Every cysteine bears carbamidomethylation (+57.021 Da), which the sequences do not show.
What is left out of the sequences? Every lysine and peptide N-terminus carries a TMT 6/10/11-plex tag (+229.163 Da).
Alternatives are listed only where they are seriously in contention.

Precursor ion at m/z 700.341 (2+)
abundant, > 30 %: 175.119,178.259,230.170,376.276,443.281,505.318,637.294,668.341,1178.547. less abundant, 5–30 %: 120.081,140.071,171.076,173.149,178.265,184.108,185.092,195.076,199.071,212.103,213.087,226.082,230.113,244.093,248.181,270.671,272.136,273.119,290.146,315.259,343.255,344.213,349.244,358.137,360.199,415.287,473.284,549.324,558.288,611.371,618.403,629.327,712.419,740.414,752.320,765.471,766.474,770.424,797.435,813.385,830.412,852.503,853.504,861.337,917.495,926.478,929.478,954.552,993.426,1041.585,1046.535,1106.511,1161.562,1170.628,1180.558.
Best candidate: LGM(+15.99)TDAFEDR
Confidence: 0.99
Other candidates: none found
Mods: oxidation on M3
Molecular formula: C56[13C]4H95N14[15N]O21S
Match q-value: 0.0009
Residues whose order the peaks leave open: G2-T4, A6-E8
Ion assignments: imm F (120.081); y1 (175.119); whole tag (230.170); y2-H2O (272.136); y2-NH3 (273.119); y2 (290.146); a1 (315.259); b1 (343.255); y5 (637.294); p-CH4SO²⁺ (668.341); y6 (752.320); b6-CH4SO (770.424); b7-CH4SO (917.495); y9-CH4SO (993.426); b8-CH4SO (1046.535); b9-CH4SO (1161.562)

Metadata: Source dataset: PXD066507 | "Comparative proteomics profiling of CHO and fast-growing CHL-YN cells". Derived from Cricetulus griseus. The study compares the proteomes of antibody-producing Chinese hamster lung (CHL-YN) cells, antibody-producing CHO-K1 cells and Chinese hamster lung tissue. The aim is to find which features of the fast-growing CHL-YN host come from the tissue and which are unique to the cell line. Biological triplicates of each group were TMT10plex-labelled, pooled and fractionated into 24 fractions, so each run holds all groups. Conditions of this sample: tmt channels: CHO-K1-IgG cells, CHL-YN-IgG cells, lung tissue (triplicates); fraction: 23. Digest: trypsin. Recorded with HCD fragmentation (instrument: Orbitrap Fusion Lumos).